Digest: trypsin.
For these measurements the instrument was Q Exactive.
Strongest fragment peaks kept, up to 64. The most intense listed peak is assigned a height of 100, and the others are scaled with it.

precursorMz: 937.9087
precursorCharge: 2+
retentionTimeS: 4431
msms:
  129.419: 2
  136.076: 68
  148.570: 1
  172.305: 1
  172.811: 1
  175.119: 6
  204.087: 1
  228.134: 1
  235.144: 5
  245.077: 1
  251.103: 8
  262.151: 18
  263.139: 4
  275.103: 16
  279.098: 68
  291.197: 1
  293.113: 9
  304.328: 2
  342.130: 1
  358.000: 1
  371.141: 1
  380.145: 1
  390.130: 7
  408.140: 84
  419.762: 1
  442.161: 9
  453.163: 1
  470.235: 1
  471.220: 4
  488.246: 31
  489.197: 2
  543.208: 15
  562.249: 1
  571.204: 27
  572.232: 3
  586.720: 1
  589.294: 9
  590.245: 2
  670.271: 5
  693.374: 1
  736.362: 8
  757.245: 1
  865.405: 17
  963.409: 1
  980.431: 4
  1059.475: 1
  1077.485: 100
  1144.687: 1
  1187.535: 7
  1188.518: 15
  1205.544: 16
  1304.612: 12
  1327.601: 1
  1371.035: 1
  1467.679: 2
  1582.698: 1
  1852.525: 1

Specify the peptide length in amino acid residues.
Its length is 15 residues.

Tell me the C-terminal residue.
Residue: arginine (R).

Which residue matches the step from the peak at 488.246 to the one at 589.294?
The gap amounts to 101.048; the matching residue is threonine (T) at residue mass 101.048.

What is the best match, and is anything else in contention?
(+42.01)-SYDYVQPDEFTPESR
Confidence in the match: confident
Other candidates: nothing close

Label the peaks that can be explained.
1077.485 y9, 408.140 b3, 136.076 imm Y, 279.098 internal YD, 488.246 y4, 571.204 b4, 262.151 y2, 865.405 y7, 1205.544 y10, 275.103 b2-H2O, 543.208 a4, 1188.518 y10-NH3, 1304.612 y11, 293.113 b2, 589.294 y5, 442.161 internal YDY, 251.103 internal YD-CO, 736.362 y6, 1187.535 y10-H2O, 390.130 b3-H2O, 175.119 y1, 670.271 b5, 235.144 internal YV-CO, 980.431 y8, 263.139 internal YV, 471.220 y4-NH3, 489.197 internal PDEF, 590.245 internal PDEFT, 1467.679 y12, 342.130 internal PDE, 1059.475 y9-H2O, 963.409 y8-NH3, 380.145 a3, 245.077 internal DE, 470.235 y4-H2O, 228.134 internal VQ, 1582.698 y13